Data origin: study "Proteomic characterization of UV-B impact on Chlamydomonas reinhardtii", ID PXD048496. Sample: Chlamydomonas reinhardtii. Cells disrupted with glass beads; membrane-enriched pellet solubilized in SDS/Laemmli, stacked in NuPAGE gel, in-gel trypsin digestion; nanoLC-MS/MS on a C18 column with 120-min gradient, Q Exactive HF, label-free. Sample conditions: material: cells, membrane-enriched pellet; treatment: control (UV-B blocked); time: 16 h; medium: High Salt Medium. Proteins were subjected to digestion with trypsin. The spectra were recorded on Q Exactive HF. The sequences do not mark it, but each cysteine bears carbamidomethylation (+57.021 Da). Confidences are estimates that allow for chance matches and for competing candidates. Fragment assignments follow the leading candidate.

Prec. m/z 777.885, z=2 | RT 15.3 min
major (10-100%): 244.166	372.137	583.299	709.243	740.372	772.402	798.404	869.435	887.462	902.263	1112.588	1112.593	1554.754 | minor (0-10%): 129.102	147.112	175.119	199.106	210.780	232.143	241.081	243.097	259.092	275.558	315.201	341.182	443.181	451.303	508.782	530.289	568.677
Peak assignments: y1-H2O at 129.102, y1 at 147.112, b2 at 243.097, y2 at 244.166, y3 at 315.201, internal-PKD at 341.182, b3 at 372.137, b4 at 443.181, y6 at 530.289, y9-H2O at 869.435, y9 at 887.462, y11 at 1112.593, precursor at 1554.754
Match: (+42.01)-AEEAPKDIESGAAPK
Confidence in the match: high, 99%
PTMs: acetylation on the N-terminus
Molecular formula: C66H107N17O26
Share of listed intensity explained: 47%
Bond coverage: 8 of 14
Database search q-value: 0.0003
Protein match: Uncharacterized protein (CHLRE_13g584200v5, A8HU96)
Protein positions: 2-16
Taxon: Chlamydomonas reinhardtii
Precursor neutral mass: 1553.755 Da
Order not fixed by the main ion series: A1-E2, P5-K6, D7-E9, S10-A12